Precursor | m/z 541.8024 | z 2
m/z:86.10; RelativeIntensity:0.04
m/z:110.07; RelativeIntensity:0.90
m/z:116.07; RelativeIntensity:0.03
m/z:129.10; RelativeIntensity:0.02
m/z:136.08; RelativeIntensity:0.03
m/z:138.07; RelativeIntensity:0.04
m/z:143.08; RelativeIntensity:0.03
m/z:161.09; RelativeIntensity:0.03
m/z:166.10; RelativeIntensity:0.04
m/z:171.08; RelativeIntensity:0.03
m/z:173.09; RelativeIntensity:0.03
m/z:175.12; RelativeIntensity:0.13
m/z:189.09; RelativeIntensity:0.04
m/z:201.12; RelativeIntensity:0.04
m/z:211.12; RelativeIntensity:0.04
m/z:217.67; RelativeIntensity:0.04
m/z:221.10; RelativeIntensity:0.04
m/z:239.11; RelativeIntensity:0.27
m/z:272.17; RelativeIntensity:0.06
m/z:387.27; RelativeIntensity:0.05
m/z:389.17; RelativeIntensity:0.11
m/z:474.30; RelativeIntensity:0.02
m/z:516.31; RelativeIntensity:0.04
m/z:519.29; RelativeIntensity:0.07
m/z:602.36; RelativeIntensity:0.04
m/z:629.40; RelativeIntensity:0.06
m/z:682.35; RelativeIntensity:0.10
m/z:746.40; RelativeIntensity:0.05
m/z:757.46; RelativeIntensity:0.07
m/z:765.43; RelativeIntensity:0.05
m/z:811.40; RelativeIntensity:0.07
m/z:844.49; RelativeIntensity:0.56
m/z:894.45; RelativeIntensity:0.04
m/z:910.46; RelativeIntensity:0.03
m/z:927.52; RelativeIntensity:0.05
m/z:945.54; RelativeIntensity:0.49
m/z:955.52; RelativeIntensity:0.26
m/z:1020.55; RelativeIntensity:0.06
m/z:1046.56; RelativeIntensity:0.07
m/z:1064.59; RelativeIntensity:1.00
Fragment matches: {"y1": 175.12, "y3": 387.27, "y4": 516.31, "y5": 629.40, "y6": 757.46, "y7": 844.49, "y8": 945.54, "b2": 239.11, "y8-H2O": 927.52, "b2-H2O": 221.10, "a2": 211.12, "internal TS-CO": 161.09, "internal TS-H2O": 171.08, "internal TS": 189.09, "L/I immonium": 86.10, "H immonium": 110.07}
Peptide matches:
1. HTSQIEIVR, probability 0.99
Mods: none
Elemental formula: C46H79N15O15
Error: +2.1 ppm
Explained intensity: 55%
Bond coverage: 7 of 8
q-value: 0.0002
Source protein: Inositol 1,4,5-trisphosphate-gated calcium channel ITPR3 (ITPR3, Q14573)
Protein's organism: Homo sapiens
Measured neutral mass: 1081.590 Da

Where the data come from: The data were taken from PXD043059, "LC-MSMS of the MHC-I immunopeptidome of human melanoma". Organism(s): Homo sapiens. Sample details: extract: MHC class I immunoprecipitated peptides. Which protease was used? None; the peptides were measured undigested. The peptides were measured on orbitrap.